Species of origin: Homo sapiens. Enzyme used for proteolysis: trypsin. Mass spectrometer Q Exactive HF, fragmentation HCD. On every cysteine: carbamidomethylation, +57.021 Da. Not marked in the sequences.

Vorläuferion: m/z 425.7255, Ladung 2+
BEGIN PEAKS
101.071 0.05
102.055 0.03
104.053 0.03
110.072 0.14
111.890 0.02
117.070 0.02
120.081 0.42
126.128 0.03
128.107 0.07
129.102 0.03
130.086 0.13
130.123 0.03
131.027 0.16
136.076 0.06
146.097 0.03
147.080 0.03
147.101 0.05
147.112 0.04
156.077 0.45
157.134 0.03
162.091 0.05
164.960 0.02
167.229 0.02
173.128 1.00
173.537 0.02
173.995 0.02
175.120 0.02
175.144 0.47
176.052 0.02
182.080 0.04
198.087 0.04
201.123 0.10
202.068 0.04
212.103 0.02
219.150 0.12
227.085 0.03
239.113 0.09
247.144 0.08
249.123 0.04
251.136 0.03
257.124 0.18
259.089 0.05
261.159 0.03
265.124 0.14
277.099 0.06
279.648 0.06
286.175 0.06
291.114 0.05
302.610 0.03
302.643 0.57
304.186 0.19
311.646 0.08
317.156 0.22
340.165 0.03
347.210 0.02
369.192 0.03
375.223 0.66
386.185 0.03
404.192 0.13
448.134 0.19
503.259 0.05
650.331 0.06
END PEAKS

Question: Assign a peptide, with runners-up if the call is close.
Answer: SIFVFTH (98%)

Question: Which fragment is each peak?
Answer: 110.07 = imm(H) | 120.08 = imm(F) | 156.08 = y1 | 173.13 = a2 | 201.12 = b2 | 239.11 = y2-H2O | 257.12 = y2 | 386.19 = y3-H2O | 404.19 = y3 | 503.26 = y4 | 650.33 = y5

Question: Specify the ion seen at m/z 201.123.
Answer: m/z 201.123 is b2: the first 2 residues (SI), charge 1+.

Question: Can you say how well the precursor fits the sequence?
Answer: m/z calculated: 425.7265. Resulting error: -2.4 ppm.